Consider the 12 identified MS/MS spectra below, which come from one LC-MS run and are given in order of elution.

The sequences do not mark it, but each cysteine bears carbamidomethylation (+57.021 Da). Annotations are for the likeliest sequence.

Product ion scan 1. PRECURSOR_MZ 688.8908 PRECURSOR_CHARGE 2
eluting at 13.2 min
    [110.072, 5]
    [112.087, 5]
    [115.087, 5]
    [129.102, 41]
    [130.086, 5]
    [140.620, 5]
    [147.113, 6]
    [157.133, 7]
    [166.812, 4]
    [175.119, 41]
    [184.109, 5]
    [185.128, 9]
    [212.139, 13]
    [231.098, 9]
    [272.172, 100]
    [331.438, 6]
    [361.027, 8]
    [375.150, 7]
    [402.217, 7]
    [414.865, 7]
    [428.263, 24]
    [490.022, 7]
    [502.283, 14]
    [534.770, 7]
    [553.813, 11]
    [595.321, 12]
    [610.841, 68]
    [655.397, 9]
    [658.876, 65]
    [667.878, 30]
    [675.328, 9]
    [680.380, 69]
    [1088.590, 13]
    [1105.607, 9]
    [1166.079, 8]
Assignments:
112.087,imm R-NH3
157.133,a2
175.119,y1
185.128,b2
272.172,y2
428.263,b4
595.321,y5
680.380,prec-NH3^2+
1088.590,b10-NH3
1105.607,b10
What it could be:
- LASRPTRPPEPR | 0.90

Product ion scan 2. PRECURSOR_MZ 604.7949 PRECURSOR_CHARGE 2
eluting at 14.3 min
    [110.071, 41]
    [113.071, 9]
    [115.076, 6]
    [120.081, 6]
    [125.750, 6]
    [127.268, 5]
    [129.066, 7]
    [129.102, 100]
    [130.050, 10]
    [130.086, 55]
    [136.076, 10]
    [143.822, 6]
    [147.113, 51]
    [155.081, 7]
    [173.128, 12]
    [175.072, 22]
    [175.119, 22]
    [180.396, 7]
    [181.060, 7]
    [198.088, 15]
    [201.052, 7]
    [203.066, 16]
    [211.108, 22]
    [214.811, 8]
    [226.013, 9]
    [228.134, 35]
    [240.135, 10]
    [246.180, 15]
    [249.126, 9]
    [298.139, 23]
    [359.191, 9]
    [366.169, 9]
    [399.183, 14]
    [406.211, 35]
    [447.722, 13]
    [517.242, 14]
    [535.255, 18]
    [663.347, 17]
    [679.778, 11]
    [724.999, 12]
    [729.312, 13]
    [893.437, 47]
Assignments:
129.102,y1-H2O
130.086,y1-NH3
147.113,y1
175.072,a2
203.066,b2
246.180,y2
298.139,b3-H2O
359.191,internal TEK
399.183,b4-H2O
406.211,y3
517.242,y4-H2O
535.255,y4
663.347,y5
893.437,y7
What it could be:
- DSLTEKECVK | 0.99

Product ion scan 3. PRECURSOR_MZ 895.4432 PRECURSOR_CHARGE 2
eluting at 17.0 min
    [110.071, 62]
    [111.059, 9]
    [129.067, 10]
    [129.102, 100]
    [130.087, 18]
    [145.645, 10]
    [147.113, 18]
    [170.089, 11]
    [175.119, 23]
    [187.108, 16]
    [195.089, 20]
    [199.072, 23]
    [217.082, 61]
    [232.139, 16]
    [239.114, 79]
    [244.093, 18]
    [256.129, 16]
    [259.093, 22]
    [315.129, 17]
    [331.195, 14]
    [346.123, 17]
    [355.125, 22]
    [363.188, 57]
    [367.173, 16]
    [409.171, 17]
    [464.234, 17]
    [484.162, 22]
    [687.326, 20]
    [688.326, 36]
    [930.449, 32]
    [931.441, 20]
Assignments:
110.071,imm H
129.102,y1-H2O
130.087,y1-NH3
147.113,y1
187.108,b2
256.129,b3-H2O
346.123,internal SEE
363.188,y3
464.234,y4
688.326,y6
930.449,y8
What it could be:
- VSSSEELKLESHTSEK | 0.90

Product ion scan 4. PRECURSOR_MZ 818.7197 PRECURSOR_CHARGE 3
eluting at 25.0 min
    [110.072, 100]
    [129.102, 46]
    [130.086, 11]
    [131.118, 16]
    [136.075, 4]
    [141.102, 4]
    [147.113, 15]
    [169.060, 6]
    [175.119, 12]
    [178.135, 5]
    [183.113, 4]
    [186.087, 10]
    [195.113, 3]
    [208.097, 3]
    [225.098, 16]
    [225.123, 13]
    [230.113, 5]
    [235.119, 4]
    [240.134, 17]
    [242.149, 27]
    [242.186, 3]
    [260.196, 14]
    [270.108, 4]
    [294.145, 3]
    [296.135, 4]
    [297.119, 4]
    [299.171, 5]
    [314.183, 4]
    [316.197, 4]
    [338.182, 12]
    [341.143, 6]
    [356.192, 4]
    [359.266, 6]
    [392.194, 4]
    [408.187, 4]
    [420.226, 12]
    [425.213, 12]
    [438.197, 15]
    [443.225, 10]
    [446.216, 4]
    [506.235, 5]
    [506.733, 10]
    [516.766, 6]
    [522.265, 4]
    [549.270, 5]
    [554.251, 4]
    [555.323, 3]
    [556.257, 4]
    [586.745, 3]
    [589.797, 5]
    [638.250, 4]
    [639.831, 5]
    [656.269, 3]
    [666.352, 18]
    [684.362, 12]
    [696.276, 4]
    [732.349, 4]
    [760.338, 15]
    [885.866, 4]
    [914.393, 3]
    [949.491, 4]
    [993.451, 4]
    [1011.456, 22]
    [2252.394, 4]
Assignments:
110.072,imm H
186.087,internal QG
195.113,internal PP
225.098,internal SH
225.123,b2-NH3
235.119,internal HP
242.149,b2
270.108,internal PGD
299.171,b3
314.183,internal GQK
338.182,y3-H2O
341.143,internal PGAD
356.192,y3
425.213,y4-H2O
438.197,internal PPGAD
443.225,y4
506.235,y10^2+
555.323,b5
556.257,y5-H2O
666.352,b6-H2O
684.362,b6
914.393,y9
993.451,y10-H2O
1011.456,y10
What it could be:
- LQGQKEPGDQGPAHPPGADMSHSL | 0.90

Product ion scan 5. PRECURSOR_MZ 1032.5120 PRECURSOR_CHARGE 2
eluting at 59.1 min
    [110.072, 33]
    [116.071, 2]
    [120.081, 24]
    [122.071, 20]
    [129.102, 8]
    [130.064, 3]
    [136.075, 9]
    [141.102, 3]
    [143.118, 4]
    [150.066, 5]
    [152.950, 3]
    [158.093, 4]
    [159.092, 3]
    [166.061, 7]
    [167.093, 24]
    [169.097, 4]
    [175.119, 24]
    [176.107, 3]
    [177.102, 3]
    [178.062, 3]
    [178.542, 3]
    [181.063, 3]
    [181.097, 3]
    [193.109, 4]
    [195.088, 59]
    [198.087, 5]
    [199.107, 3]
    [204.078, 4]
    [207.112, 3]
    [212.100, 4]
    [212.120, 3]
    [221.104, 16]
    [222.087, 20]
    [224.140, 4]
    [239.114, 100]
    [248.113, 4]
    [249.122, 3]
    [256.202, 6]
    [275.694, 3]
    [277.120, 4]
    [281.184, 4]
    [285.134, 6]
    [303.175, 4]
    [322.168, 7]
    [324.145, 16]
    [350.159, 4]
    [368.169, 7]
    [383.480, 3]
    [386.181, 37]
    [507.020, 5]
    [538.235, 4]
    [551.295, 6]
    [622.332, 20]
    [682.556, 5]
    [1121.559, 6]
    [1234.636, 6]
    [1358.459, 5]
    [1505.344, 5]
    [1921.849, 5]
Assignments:
110.072,imm H
120.081,imm F
158.093,y1-NH3
175.119,y1
221.104,b2-H2O
239.114,b2
249.122,internal FT
285.134,internal HF
303.175,y2
368.169,b3-H2O
386.181,b3
551.295,y4
622.332,y5
1121.559,y9
1234.636,y10
What it could be:
- THFTSQQLQELEATFQR | 0.99

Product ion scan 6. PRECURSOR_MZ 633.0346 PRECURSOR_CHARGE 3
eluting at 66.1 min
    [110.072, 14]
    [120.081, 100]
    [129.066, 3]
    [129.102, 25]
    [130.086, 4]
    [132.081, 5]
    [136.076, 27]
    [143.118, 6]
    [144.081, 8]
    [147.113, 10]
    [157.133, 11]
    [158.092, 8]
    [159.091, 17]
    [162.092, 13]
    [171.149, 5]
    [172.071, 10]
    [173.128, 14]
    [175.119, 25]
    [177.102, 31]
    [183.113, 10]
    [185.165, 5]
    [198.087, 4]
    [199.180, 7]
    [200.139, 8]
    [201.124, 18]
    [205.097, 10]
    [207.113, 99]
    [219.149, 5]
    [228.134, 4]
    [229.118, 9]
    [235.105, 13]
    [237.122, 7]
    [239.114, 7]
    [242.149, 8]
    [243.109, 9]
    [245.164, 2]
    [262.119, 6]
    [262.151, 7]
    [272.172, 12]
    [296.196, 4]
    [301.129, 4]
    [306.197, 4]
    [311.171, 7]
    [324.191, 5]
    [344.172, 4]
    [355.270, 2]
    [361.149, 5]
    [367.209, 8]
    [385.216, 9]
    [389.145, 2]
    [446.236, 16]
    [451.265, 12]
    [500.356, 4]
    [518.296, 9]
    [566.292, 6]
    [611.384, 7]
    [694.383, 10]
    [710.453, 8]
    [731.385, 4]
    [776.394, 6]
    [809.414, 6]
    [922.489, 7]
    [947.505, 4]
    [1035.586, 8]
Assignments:
110.072,imm H
129.102,y1-H2O
130.086,y1-NH3
136.076,imm Y
147.113,y1
306.197,b5^2+
355.270,b3
367.209,y3-H2O
385.216,y3
611.384,b5
710.453,b6
776.394,y6
What it could be:
- KIIQQVLQGLDYLHTK | 0.90

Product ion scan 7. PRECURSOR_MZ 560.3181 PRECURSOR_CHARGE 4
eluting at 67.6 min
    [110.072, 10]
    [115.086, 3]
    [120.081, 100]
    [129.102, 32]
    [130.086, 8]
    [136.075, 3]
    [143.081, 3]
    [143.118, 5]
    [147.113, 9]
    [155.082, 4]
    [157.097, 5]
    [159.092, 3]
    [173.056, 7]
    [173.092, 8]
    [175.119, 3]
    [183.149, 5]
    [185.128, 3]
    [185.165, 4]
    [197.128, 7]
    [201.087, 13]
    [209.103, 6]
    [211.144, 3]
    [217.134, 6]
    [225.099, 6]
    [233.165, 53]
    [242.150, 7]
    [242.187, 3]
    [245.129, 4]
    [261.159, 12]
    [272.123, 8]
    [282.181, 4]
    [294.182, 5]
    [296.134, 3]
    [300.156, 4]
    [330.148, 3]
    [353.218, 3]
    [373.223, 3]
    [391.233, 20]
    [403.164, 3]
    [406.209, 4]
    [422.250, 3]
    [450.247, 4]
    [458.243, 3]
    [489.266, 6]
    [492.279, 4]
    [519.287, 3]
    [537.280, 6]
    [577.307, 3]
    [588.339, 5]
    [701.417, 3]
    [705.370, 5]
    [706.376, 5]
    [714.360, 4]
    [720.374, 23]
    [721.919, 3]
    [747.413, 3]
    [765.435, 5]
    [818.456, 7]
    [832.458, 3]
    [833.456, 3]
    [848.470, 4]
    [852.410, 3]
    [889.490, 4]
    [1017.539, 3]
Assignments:
110.072,imm H
115.086,internal AA-CO
120.081,imm F
129.102,y1-H2O
130.086,y1-NH3
143.081,internal AA
147.113,y1
183.149,internal PL-CO
185.128,internal LA
209.103,internal AH
211.144,internal PL
217.134,internal PF-CO
225.099,internal HS
233.165,a2
242.150,internal QL
242.187,internal LK
245.129,internal PF
261.159,b2
282.181,internal PLA
294.182,y2
296.134,internal AHS
330.148,internal PMT
353.218,internal PLAA
373.223,y3-H2O
391.233,y3
458.243,internal KPMT
492.279,y4
720.374,y6
833.456,y15^2+
848.470,y7
What it could be:
- FLAAVAHSPLAAQLKPMTPFK | 0.90
Probable second peptide in the scan: AEVLWLMGAK (2+), giving b2 201.087, b3 300.156, y4 406.209, y6 705.370, y7 818.456

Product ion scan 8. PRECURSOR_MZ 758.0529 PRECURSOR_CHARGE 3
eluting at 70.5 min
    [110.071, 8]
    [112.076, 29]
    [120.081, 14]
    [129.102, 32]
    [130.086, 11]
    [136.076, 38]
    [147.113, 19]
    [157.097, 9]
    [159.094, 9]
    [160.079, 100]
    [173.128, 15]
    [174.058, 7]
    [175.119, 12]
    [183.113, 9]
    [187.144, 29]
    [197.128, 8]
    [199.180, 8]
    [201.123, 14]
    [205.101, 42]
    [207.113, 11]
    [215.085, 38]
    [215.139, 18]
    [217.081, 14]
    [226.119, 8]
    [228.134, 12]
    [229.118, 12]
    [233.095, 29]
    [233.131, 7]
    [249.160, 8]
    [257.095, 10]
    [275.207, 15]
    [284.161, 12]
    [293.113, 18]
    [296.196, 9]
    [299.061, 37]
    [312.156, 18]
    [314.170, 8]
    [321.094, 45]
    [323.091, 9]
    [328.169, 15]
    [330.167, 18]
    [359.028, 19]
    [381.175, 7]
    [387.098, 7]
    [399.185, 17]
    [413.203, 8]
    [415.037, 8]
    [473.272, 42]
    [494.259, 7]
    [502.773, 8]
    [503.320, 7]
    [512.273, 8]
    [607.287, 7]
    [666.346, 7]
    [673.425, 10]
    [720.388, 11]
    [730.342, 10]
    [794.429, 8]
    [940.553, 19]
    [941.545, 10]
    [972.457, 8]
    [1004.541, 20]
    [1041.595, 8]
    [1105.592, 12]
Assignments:
129.102,y1-H2O
130.086,y1-NH3
136.076,imm Y
147.113,y1
205.101,a2
215.085,b2-H2O
233.095,b2
275.207,y2
312.156,internal TLD-H2O
328.169,b3-H2O
330.167,internal TLD
494.259,y9-NH3^2+
502.773,y9^2+
503.320,y4
673.425,y6
1004.541,y9
1041.595,y10-CH4SO
1105.592,y10
What it could be:
- MTLDTLSIYETPSM[Oxidation]GLLDKK | 0.90

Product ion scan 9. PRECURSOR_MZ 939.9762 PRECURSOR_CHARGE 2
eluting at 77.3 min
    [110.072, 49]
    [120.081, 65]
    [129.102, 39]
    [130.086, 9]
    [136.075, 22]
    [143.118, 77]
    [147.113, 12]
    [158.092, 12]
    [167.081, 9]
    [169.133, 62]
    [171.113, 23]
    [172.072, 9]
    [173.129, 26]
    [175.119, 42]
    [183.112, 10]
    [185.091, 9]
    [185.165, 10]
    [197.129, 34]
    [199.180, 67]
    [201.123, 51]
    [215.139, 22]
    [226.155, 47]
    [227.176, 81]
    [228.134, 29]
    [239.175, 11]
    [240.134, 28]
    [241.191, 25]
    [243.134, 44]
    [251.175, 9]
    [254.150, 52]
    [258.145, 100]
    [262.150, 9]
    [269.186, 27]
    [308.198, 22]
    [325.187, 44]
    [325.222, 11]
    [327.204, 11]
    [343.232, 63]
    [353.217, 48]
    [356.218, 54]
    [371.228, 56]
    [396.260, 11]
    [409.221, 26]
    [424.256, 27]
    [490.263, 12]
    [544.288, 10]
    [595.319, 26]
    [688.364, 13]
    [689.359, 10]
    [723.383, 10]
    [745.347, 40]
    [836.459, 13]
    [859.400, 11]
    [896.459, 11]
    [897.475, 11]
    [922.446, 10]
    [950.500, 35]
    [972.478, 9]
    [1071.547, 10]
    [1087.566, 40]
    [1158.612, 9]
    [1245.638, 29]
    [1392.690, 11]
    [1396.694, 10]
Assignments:
110.072,imm H
120.081,imm F
158.092,y1-NH3
175.119,y1
199.180,a2
227.176,b2
262.150,y2
356.218,b3
409.221,y3
544.288,y9^2+
595.319,y5
723.383,y6
836.459,y7
950.500,y8
1087.566,y9
1158.612,y10
1245.638,y11
1392.690,y12
What it could be:
- ILEMFSAHNLQSVFSR | 0.99

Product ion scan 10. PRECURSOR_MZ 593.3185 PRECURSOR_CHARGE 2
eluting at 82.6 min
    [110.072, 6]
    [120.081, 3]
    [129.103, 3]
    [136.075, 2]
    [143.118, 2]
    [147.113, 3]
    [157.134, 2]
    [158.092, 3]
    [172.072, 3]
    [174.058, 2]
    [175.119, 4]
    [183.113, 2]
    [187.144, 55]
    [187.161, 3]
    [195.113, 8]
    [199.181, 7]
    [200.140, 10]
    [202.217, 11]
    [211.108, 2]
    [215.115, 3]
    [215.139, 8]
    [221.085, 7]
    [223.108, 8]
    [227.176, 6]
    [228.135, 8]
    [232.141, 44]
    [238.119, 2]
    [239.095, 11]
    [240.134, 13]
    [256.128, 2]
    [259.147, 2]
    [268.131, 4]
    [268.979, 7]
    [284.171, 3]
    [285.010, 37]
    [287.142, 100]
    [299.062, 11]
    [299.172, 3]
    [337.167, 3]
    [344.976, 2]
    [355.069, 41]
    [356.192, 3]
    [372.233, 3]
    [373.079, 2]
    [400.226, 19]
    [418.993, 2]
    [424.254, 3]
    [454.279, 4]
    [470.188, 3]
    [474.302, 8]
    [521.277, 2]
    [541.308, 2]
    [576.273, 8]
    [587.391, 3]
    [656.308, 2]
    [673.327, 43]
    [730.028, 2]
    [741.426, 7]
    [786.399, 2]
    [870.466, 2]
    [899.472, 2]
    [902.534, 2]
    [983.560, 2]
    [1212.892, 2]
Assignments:
158.092,y1-NH3
174.058,b1
175.119,y1
199.181,internal LL-CO
215.115,y2-NH3
227.176,internal LL
232.141,y2
238.119,internal PSA-H2O
256.128,internal PSA
259.147,a2
287.142,b2
337.167,y7^2+
372.233,a3
400.226,b3
576.273,y6
673.327,y7
What it could be:
- [Acetyl]-MLLLPSAADGR | 0.99

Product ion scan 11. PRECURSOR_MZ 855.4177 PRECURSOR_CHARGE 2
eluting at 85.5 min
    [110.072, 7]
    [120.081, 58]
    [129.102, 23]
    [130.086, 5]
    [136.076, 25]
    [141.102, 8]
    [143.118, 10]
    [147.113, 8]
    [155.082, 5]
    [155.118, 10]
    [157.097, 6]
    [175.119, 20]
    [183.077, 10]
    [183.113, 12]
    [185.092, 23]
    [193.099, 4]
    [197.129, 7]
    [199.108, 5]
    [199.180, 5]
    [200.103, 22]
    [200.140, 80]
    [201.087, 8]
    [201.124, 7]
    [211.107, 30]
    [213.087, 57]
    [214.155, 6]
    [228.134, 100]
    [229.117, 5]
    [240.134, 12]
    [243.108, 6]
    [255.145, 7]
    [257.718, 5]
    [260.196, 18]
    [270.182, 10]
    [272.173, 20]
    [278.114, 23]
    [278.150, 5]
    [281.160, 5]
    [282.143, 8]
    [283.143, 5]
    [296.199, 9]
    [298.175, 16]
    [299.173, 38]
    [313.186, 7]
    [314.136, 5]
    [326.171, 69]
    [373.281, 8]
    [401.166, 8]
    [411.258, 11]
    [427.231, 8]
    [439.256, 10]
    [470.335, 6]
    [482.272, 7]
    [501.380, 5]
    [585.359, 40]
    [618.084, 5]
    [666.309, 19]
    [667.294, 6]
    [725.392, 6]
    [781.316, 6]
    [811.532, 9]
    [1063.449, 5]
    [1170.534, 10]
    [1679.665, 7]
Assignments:
120.081,imm F
157.097,internal SP-CO
175.119,y1
185.092,internal SP
200.103,internal AQ
200.140,a2
211.107,b2-NH3
228.134,b2
255.145,y2-NH3
272.173,y2
281.160,b3-H2O
282.143,b3-NH3
299.173,b3
313.186,internal LAQ
427.231,b4
666.309,y5
1170.534,y9
What it could be:
- NLAQIFLEDFCSPR | 0.99

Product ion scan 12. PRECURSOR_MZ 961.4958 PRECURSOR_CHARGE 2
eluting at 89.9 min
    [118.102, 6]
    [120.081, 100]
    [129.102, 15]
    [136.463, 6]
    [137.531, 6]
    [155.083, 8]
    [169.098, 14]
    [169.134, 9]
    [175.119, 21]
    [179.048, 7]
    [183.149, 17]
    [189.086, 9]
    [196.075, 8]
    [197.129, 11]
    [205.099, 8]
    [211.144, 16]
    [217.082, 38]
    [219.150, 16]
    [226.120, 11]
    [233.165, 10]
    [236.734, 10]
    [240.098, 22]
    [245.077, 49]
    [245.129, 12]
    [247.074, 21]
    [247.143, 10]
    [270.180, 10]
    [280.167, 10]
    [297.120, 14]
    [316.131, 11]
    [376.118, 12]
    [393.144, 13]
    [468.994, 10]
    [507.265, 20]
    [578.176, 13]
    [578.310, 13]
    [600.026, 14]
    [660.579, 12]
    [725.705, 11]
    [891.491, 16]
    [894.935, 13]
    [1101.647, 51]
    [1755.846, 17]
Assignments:
120.081,imm F
175.119,y1
247.074,b2
376.118,b3
507.265,y4
578.310,y5
891.491,y8
1101.647,y10
What it could be:
- MDEQGFLPISLIAGFQR | 0.90

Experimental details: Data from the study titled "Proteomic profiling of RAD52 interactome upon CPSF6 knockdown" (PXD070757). The specimen is from Homo sapiens. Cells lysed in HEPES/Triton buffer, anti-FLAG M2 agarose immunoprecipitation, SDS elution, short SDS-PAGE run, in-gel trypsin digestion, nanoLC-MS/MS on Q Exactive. Experimental condition: strain: HEK293T; material: cells; genotype: control shRNA; treatment: RAD52-FLAG bait; extract: anti-FLAG immunoprecipitation. Proteolysis: trypsin. Instrument = Q Exactive; fragmentation = HCD.